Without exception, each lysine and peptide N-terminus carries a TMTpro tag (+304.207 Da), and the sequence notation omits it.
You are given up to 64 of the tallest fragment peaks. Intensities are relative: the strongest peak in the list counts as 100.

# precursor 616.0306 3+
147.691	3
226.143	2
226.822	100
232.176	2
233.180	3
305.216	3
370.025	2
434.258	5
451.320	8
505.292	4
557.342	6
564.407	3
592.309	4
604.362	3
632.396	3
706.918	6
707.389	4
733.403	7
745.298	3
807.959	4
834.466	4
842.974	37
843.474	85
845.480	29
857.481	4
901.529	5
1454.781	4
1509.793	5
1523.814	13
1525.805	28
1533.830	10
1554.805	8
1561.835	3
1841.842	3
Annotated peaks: 451.320 = y1, 733.403 = b4, 706.918 = y10++, 557.342 = y7++, 901.529 = y5, 434.258 = b1, 505.292 = b2, 305.216 = whole tag, 564.407 = y2, 604.362 = b3
Best candidate: EAVEIVSEVLK and a sodium ion in place of a proton (+21.982 Da), position not fixed by the fragments (40%); alternatively none of these (60%)
Measured neutral mass: 1845.070 Da

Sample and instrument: Protein cleavage by trypsin. Spectra from Orbitrap Fusion Lumos.